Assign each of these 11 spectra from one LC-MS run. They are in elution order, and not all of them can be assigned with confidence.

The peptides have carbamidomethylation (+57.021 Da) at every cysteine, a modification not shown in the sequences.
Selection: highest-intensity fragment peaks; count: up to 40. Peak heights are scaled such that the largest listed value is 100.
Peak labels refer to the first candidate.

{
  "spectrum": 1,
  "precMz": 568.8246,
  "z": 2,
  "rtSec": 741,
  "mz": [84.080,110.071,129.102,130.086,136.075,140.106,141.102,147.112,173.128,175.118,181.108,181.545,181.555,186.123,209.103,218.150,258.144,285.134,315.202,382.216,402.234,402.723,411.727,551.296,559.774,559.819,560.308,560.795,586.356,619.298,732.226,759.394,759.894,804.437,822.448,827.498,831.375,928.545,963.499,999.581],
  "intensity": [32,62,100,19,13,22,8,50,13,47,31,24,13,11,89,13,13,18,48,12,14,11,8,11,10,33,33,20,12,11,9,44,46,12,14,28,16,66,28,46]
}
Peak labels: 129.102 -> y1-18, 209.103 -> b2, 928.545 -> y8, 110.071 -> imm(H), 147.112 -> y1, 315.202 -> y3, 999.581 -> y9, 560.308 -> precursor-17^2, 559.819 -> precursor-18^2, 84.080 -> imm(K-17), 181.108 -> a2, 827.498 -> y7, 130.086 -> y1-17, 402.234 -> y4, 822.448 -> b7, 218.150 -> y2, 586.356 -> y5, 804.437 -> b7-18, 402.723 -> b7-18^2, 551.296 -> b5, 411.727 -> b7^2
Best match: HATGK[+56.0262]K[+56.0262]SPAK [0.90]
Modifications: propionylation on K5 and propionylation on K6
Chemical formula: C50H85N15O15
Matched intensity: 66%
Cleavages seen: 8 of 9
Protein: Ribosomal L1 domain-containing protein 1 (RSL1D1, O76021)
Species: Homo sapiens
Neutral mass: 1135.635 Da

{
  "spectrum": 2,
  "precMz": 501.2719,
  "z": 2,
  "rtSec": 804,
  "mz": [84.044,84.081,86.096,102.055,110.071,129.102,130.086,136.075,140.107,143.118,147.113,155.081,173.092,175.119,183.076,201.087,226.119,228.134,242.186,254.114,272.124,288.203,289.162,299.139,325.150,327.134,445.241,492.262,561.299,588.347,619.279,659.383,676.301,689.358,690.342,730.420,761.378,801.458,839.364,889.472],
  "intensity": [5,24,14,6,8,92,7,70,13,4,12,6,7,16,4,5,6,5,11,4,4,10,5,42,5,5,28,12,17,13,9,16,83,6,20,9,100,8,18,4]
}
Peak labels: 659.383 -> y5, 175.119 -> y1, 588.347 -> y4, 492.262 -> precursor-18^2, 730.420 -> y6, 801.458 -> y7, 173.092 -> a2, 102.055 -> a1, 84.044 -> imm(E-18), 201.087 -> b2, 325.150 -> b4-18, 183.076 -> b2-18, 254.114 -> b3-18, 272.124 -> b3
Best match: EAAAATQK[+56.0262]R [0.40]
Neutral mass: 1000.529 Da

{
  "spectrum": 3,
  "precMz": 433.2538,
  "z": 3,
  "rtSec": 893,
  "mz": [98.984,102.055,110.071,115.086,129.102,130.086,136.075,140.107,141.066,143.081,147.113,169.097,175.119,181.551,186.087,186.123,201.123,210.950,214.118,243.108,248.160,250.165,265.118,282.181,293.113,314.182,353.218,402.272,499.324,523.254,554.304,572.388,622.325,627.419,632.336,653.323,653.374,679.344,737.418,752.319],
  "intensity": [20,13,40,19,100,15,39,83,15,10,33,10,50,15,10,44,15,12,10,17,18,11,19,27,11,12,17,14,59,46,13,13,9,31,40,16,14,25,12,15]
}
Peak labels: 129.102 -> y1-18, 499.324 -> y4, 147.113 -> y1, 627.419 -> y5, 653.323 -> b7-18, 130.086 -> y1-17, 201.123 -> y2-17, 402.272 -> y3, 102.055 -> imm(E), 250.165 -> y4^2
Best match: K[+56.0262]AASGEAKPK[+56.0262]AK [0.30]
Neutral mass: 1296.740 Da

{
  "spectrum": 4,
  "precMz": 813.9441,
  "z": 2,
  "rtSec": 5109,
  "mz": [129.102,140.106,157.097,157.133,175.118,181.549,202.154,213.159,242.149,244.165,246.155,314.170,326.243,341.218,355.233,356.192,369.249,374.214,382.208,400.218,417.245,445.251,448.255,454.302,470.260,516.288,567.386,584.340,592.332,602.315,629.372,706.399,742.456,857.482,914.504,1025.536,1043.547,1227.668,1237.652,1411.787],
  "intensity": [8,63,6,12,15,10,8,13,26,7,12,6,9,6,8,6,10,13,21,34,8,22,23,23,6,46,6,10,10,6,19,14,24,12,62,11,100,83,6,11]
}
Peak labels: 1043.547 -> y10, 1227.668 -> y11, 914.504 -> y9, 516.288 -> y5, 400.218 -> b3, 742.456 -> y7, 445.251 -> y4, 382.208 -> b3-18, 629.372 -> y6, 175.118 -> y1, 706.399 -> y12^2, 374.214 -> y3, 246.155 -> y2, 857.482 -> y8, 1411.787 -> y12, 1025.536 -> y10-18, 369.249 -> internal-K[+56.0262]K[+56.0262], 584.340 -> b4, 314.170 -> internal-K[+56.0262]E
Best match: NTK[+56.0262]K[+56.0262]EGDLIAAQAR [0.90]
Modifications: propionylation on K3 and propionylation on K4
Chemical formula: C69H119N21O24
Matched intensity: 66%
Cleavages seen: 12 of 13
Protein: Prelamin-A/C (LMNA, P02545)
Species: Homo sapiens
Neutral mass: 1625.874 Da

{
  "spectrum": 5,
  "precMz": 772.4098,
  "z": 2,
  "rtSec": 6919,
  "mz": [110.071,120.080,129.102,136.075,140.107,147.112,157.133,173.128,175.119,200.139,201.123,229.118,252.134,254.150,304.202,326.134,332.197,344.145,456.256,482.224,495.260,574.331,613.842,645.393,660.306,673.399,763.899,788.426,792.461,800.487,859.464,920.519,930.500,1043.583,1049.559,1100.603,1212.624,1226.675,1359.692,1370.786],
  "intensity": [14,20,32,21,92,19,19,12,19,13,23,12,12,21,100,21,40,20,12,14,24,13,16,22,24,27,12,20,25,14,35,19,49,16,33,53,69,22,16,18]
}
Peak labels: 304.202 -> a2, 1212.624 -> y9, 332.197 -> b2, 1049.559 -> y8, 129.102 -> y1-18, 792.461 -> y6, 495.260 -> b3, 645.393 -> y5, 136.075 -> imm(Y), 120.080 -> imm(F), 920.519 -> y7, 157.133 -> a1, 147.112 -> y1, 1359.692 -> y10, 763.899 -> precursor-17^2
Best match: K[+56.0262]FYEQFSK[+56.0262]NIK [0.90]
Modifications: propionylation on K1 and propionylation on K8
Chemical formula: C74H110N16O20
Matched intensity: 44%
Cleavages seen: 7 of 10
Protein: Heat shock protein HSP 90-alpha (HSP90AA1, P07900)
Species: Homo sapiens
Neutral mass: 1542.805 Da
Apparently also in the isolation window: EVDVGLAADVGTLQR (2+), giving 175.119 -> y1, 229.118 -> b2, 344.145 -> b3, 574.331 -> y5, 673.399 -> y6, 788.426 -> y7, 859.464 -> y8, 930.500 -> y9, 1043.583 -> y10, 1100.603 -> y11

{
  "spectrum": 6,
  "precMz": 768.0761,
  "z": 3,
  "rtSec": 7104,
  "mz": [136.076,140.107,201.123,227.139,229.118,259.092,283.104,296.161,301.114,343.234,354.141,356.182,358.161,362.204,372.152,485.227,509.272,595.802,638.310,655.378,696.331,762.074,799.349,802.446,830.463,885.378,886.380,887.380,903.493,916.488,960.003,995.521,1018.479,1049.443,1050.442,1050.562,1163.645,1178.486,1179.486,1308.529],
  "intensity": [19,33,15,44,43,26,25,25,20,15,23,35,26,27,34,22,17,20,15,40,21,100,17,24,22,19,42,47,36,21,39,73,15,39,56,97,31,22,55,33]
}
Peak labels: 762.074 -> precursor-18^3, 995.521 -> y19^2, 960.003 -> y18^2, 296.161 -> b2-17, 830.463 -> y15^2, 916.488 -> y17^2, 696.331 -> y6, 136.076 -> imm(Y)
Best match: QK[+56.0262]ASGDSARPVLLQVAESAYR [0.30]
Neutral mass: 2301.206 Da

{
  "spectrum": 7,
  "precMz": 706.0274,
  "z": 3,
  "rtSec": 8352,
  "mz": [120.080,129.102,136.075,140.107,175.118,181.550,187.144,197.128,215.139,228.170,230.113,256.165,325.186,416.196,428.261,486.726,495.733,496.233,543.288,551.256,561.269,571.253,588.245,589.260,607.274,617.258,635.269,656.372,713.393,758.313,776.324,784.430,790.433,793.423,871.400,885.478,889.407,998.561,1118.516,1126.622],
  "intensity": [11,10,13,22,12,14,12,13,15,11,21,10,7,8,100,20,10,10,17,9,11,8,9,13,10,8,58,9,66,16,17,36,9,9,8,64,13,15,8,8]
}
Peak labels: 428.261 -> y4, 713.393 -> y7, 885.478 -> y9, 784.430 -> y8, 230.113 -> internal-TQ, 486.726 -> b9-18^2, 776.324 -> b7, 543.288 -> y5, 758.313 -> b7-18, 215.139 -> internal-TL, 998.561 -> y10, 197.128 -> internal-PV, 889.407 -> b8, 187.144 -> internal-TL-28, 175.118 -> y1, 228.170 -> a2, 496.233 -> b9^2+i, 495.733 -> b9^2, 256.165 -> b2, 656.372 -> y6, 588.245 -> b5, 1118.516 -> b10, 871.400 -> b8-18, 416.196 -> b3, 1126.622 -> y11
Best match: [+56.0262]-KACGDSTLTQITAGLDPVGR [0.55]; else K[+56.0262]ACGDSTLTQITAGLDPVGR [0.25]
These differ only in where the modification sits.
Neutral mass: 2115.060 Da

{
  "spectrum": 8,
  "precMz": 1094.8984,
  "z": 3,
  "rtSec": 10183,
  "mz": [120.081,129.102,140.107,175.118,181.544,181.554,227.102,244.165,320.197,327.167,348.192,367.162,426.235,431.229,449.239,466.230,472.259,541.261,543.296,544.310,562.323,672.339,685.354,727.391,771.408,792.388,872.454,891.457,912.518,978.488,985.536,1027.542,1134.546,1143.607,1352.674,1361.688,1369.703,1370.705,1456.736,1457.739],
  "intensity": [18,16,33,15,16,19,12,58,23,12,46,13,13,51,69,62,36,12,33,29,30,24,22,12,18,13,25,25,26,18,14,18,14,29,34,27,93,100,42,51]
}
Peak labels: 1370.705 -> b26^2, 1369.703 -> y13, 449.239 -> b3, 466.230 -> internal-PPGVD, 244.165 -> y2, 1457.739 -> y14+i, 431.229 -> b3-18, 348.192 -> b2, 1456.736 -> y14, 472.259 -> y4, 1352.674 -> y13-17, 543.296 -> y5, 562.323 -> b4, 1143.607 -> y11, 544.310 -> b4-18, 1361.688 -> b26-18^2, 912.518 -> b8, 872.454 -> y8, 672.339 -> y6, 320.197 -> a2, 685.354 -> y13^2, 771.408 -> y7, 1027.542 -> b9, 129.102 -> y1-18, 985.536 -> y9, 426.235 -> internal-PTQV, 327.167 -> internal-PTQ, 227.102 -> internal-PE
Best match: K[+56.0262]YTLPPGVDPTQVSSSLSPEGTLTVEAPMPK [0.90]
Modifications: propionylation on K1
Chemical formula: C146H236N34O49S
Matched intensity: 83%
Cleavages seen: 15 of 30
Protein: Heat shock protein beta-1 (HSPB1, P04792)
Species: Homo sapiens
Neutral mass: 3281.673 Da

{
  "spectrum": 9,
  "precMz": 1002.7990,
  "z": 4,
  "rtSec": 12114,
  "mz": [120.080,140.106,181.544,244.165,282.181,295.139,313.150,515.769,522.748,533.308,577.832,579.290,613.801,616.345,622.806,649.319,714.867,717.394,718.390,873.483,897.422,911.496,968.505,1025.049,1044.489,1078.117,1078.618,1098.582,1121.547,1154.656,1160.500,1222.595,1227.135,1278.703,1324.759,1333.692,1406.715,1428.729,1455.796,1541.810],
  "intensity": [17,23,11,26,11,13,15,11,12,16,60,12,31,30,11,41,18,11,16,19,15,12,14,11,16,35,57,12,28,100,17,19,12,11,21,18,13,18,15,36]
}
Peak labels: 1154.656 -> y11, 577.832 -> y11^2, 1078.618 -> y22^2+i, 649.319 -> b13-18^2, 1541.810 -> b15, 1078.117 -> y22^2, 613.801 -> b12-18^2, 616.345 -> y6, 244.165 -> y2, 1324.759 -> y13, 873.483 -> y9, 714.867 -> b14^2, 1428.729 -> b14, 120.080 -> imm(F), 1044.489 -> b10, 533.308 -> internal-PPPAAV, 313.150 -> internal-PSQ, 897.422 -> b9, 295.139 -> internal-PSQ-18, 522.748 -> b10^2, 579.290 -> b11^2, 717.394 -> y7, 622.806 -> b12^2, 282.181 -> internal-PK[+56.0262]
Best match: FGHSQTPAAFLSALLPSQPPPAAVNALGLPK[+56.0262]GVTPAGFPK [0.40]
Neutral mass: 4007.167 Da

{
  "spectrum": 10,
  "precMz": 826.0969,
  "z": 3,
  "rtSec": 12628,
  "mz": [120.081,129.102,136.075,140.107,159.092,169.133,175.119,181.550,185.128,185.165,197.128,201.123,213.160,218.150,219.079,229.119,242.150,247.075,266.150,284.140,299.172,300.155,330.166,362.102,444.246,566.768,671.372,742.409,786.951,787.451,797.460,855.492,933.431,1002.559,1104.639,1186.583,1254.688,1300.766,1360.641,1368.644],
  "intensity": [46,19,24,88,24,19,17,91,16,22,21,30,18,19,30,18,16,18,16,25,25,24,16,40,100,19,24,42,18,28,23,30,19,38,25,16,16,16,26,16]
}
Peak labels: 444.246 -> y4, 120.081 -> imm(F), 742.409 -> y7, 1002.559 -> y9, 201.123 -> y2-17, 855.492 -> y8, 1360.641 -> b12, 299.172 -> internal-LAN, 300.155 -> internal-ALD, 671.372 -> y6, 218.150 -> y2, 566.768 -> b10^2, 933.431 -> b8, 129.102 -> y1-18, 330.166 -> y3-17
Best match: NFSGK[+56.0262]DDIQALDIFLANLPEAK selected as M+1 [0.40]
Neutral mass: 2475.269 Da (M+1 peak)

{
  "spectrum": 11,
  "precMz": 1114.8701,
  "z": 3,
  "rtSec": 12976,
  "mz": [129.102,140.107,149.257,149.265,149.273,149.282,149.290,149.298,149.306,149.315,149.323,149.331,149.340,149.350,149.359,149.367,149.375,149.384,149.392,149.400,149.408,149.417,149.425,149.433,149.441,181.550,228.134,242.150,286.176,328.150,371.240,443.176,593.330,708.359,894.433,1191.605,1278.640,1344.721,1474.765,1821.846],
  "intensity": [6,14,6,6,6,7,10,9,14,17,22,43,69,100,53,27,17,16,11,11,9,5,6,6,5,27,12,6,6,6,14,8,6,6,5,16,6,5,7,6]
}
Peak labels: 1191.605 -> y10, 228.134 -> b2, 1821.846 -> y16, 593.330 -> y5, 1278.640 -> y11, 708.359 -> y6, 129.102 -> y1-18, 894.433 -> y7
Best match: LNIFDMMAVTK[+56.0262]EAPETDTSPSLWDVEFAK selected as M+1 [0.40]
Neutral mass: 3341.588 Da (M+1 peak)

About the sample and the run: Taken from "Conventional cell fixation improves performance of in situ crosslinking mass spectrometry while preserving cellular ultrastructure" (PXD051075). The study's record names Escherichia coli and Homo sapiens. Recorded for this sample: strain: A549; material: cells; treatment: 4% formaldehyde fixation; dose: 1 mM labeling reagent; time: 30 min labeling; medium: Ham's F-12K with 10% FBS. Cleavage enzyme: trypsin. The instrument was Orbitrap Eclipse, and the fragmentation method was HCD.